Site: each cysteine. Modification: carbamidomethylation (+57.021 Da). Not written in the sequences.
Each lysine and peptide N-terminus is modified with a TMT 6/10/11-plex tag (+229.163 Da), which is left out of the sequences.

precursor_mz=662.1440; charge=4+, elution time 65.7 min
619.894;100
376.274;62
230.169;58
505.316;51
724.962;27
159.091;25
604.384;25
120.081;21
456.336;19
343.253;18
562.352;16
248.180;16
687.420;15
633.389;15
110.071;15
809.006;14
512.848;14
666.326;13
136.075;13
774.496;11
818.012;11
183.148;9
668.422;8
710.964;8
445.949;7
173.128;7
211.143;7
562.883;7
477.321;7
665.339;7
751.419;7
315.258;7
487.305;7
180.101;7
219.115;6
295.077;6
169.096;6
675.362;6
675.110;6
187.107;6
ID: ILPNKVDPLVSLM[+15.9949]M[+15.9949]VEK
Estimated confidence: 0.99
Elemental formula: C111[13C]12H212N23[15N]3O32S2 | Precursor mass error: -1.8 ppm | Source protein: 26S proteasome regulatory subunit 8 (Psmc5, P62196) | Organism: Mus musculus | Precursor neutral mass: 2644.547 Da | Order taken from the database: P3-K5, V6-D7, L12-M13
Fragment assignments:
ion	m/z
b7^2	619.894
y1	376.274
intact tag	230.169
y2	505.316
b9^2	724.962
y3	604.384
b2	456.336
b1	343.253
y4-CH4SO	687.420
b11-H2O^2	809.006
b5^2	512.848
b10^2	774.496
b11^2	818.012
int. LP-CO	183.148
b8^2	668.422
int. LP	211.143
y4	751.419
a1	315.258
y2-H2O	487.305
int. M[+15.9949]M[+15.9949]	295.077
int. VS-H2O	169.096
int. VS	187.107

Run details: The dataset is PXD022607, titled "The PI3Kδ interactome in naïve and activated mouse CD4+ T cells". The sample was prepared from Mus musculus. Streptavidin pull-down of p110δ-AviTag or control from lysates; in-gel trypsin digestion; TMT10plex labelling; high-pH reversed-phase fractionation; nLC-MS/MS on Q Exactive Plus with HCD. Recorded for this sample: material: CD4+ T cell blasts; extract: streptavidin affinity purification; mixed: p110δ-AviTag vs control pull-down, unstimulated vs TCR-stimulated. The peptides come from proteins digested with trypsin. Fragmentation was carried out by HCD, with Q Exactive Plus as the instrument.